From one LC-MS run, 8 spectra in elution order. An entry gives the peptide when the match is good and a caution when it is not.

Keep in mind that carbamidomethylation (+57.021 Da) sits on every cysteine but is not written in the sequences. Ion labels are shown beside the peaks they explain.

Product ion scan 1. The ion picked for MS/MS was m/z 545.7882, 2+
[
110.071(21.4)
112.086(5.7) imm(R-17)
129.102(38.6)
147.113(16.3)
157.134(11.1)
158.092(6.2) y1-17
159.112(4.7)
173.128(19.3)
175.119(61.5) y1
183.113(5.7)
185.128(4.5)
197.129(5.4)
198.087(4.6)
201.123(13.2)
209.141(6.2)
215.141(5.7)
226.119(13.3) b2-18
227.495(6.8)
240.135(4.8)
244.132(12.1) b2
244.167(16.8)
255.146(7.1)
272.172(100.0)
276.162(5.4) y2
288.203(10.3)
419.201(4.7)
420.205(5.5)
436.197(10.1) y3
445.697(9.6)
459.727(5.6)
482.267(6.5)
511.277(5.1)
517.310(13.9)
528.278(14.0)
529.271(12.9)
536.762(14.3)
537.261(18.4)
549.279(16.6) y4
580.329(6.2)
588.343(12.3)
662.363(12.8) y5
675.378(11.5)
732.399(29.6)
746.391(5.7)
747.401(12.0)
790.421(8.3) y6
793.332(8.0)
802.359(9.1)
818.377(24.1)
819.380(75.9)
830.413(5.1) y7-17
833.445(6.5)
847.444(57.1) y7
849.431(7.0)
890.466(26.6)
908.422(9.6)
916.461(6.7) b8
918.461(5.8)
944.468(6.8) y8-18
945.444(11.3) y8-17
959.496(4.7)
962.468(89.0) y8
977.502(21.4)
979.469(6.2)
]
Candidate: KN[Deamidated]GQLLCTR - 0.99
PTMs: deamidation on N2
Calculated mass: 1089.5601 Da

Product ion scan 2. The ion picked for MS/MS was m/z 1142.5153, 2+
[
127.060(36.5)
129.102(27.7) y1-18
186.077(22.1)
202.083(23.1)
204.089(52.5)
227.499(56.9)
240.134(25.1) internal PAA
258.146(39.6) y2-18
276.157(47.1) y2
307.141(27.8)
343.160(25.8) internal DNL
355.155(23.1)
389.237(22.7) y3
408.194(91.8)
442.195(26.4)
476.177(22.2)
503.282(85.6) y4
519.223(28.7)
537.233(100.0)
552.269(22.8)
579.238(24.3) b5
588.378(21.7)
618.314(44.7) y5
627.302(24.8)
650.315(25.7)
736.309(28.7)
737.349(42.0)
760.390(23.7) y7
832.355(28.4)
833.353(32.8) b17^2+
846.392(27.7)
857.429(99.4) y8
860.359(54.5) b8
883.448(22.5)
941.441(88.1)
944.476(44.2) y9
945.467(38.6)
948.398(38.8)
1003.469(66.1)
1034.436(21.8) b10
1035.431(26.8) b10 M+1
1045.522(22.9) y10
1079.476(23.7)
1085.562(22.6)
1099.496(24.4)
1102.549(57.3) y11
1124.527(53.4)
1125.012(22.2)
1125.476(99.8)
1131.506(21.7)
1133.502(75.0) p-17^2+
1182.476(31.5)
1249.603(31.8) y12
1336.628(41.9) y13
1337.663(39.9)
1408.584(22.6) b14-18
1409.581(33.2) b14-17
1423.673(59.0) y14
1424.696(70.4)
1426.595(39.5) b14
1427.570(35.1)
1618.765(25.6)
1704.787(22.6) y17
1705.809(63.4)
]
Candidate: YDSNVSGHSSFGTSPAADNLEK with an M+1 precursor - 0.99
PTMs: none
Calculated mass: 2282.0087 Da

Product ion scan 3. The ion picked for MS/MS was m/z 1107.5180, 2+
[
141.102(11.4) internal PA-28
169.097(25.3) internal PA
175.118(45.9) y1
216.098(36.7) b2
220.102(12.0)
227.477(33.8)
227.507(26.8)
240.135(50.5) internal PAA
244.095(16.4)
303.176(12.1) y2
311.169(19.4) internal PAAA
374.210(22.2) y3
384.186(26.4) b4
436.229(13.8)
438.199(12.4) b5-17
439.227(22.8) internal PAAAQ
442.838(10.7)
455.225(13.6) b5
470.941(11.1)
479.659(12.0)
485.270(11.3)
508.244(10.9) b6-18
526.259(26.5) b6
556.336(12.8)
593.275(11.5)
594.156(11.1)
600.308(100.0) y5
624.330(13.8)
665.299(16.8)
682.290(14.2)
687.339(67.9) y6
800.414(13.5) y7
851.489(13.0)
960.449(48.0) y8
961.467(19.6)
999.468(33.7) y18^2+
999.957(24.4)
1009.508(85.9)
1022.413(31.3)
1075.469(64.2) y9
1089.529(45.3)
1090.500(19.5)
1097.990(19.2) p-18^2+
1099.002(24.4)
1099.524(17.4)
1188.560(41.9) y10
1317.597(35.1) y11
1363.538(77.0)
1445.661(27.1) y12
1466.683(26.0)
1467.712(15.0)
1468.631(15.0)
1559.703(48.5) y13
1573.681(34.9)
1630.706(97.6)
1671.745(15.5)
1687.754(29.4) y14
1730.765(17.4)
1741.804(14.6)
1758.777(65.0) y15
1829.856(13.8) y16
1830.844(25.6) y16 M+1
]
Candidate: TNPAAAQNQEIDCLSPEAQR with an M+1 precursor - 0.99
PTMs: only the fixed ones
Calculated mass: 2212.0179 Da

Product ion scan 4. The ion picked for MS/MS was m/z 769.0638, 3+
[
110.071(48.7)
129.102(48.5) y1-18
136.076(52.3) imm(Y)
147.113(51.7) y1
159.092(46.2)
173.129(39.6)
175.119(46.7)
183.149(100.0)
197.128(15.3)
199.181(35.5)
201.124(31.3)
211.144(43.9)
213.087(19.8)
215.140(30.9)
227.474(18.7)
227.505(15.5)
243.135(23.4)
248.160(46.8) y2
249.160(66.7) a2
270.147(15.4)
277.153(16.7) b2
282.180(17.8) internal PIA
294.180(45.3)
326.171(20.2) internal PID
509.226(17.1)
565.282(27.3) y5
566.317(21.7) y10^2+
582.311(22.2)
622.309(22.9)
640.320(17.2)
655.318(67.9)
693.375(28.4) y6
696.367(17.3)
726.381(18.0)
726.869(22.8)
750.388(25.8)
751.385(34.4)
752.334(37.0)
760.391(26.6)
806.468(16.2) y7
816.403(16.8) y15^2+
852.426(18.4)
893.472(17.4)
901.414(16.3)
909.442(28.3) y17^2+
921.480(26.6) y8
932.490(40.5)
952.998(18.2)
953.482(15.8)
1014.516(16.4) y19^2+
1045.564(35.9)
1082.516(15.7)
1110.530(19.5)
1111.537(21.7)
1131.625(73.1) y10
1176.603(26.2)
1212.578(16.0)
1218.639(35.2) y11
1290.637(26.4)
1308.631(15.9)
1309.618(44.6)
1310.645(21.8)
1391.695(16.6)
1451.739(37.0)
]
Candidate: LYPIAN[Deamidated]GNNQSPIDIKTSETK with an M+1 precursor - 0.80; alternatively something unlisted - 0.20

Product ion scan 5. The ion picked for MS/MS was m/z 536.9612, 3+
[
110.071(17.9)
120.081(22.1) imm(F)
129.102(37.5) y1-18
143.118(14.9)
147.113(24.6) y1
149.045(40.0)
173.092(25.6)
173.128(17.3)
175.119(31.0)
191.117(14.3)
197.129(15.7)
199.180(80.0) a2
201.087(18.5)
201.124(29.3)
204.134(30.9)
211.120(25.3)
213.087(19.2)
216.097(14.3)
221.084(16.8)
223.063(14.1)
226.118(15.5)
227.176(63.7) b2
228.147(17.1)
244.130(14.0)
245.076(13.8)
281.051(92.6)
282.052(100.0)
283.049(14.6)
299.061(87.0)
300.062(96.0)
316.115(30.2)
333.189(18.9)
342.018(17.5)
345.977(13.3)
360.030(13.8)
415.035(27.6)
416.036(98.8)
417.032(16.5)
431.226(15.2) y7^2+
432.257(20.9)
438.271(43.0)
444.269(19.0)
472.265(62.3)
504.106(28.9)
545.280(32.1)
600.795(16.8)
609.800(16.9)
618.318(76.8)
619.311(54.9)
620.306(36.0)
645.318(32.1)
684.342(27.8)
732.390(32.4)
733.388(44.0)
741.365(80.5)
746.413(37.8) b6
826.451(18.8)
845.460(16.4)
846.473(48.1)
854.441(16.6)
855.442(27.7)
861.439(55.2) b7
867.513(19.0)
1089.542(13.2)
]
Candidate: LLCVLFDLLVNCK with an M+2 precursor - 0.30; alternatively something unlisted - 0.70

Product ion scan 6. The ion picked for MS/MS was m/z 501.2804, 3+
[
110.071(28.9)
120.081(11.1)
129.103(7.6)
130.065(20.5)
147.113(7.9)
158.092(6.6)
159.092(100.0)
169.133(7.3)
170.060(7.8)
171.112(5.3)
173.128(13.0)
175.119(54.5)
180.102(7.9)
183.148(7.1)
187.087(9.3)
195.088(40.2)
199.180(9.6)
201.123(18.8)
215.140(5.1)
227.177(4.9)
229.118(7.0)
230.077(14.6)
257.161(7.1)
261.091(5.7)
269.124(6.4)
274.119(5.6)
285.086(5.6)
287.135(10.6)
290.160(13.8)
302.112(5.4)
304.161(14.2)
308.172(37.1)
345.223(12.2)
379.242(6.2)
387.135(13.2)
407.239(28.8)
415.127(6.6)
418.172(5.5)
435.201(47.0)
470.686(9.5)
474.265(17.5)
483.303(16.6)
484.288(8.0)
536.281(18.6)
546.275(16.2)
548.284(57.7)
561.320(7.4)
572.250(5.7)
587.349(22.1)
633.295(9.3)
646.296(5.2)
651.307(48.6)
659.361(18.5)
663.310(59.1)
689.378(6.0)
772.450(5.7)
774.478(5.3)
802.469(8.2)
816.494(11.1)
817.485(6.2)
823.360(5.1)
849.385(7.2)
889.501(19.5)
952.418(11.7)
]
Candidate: no confident match

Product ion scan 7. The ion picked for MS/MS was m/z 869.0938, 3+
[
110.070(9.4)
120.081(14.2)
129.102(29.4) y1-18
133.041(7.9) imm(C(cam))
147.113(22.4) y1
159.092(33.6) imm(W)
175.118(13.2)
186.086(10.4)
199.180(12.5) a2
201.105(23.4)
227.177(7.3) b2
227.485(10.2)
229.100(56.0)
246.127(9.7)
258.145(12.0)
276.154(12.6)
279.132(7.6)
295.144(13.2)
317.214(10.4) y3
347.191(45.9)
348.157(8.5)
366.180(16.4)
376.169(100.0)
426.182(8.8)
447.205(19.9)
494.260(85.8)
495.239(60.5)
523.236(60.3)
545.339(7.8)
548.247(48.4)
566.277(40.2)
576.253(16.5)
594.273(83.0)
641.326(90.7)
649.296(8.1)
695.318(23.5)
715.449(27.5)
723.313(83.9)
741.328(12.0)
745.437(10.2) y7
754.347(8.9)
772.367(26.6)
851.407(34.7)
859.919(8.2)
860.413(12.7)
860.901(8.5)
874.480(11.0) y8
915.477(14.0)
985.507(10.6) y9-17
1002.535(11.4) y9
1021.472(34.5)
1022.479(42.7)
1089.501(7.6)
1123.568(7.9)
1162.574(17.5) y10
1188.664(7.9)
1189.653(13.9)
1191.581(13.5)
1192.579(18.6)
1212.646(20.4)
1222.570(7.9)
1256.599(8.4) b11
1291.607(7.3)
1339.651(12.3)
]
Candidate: LLKPECALDESWCQEELSVAVK with an M+1 precursor - 0.90
PTMs: only the fixed ones
Calculated mass: 2603.2611 Da

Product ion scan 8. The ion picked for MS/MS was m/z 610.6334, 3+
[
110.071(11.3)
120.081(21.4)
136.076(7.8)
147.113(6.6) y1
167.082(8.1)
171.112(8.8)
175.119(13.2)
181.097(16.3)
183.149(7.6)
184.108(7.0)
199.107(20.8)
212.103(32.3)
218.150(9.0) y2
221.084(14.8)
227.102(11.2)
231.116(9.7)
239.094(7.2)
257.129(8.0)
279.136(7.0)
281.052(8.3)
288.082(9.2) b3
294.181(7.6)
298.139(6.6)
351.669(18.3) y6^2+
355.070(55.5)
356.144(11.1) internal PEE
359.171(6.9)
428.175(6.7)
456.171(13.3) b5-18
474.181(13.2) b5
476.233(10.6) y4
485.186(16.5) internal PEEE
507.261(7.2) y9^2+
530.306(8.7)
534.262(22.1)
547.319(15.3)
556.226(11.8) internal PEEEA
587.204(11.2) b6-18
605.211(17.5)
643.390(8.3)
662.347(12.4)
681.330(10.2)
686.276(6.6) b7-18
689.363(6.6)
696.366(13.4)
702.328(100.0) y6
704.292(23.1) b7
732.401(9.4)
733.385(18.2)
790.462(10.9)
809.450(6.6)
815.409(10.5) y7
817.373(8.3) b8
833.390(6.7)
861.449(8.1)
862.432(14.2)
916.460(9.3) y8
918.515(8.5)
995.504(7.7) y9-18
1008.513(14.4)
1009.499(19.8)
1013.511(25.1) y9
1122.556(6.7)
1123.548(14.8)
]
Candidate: N[Deamidated]GDSVMVLPTIPEEEAK - 0.98
PTMs: deamidation on N1
Calculated mass: 1828.8764 Da

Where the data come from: Sample species: Bos taurus. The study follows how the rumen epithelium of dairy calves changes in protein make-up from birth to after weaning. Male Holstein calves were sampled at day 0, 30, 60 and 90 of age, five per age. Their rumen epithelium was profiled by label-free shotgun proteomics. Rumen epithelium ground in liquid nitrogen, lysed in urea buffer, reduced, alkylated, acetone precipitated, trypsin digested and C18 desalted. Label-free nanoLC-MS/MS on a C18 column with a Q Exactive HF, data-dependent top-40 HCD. Sample details: strain: Holstein; material: rumen epithelium. The sample was digested using trypsin. Measured on Q Exactive HF (HCD).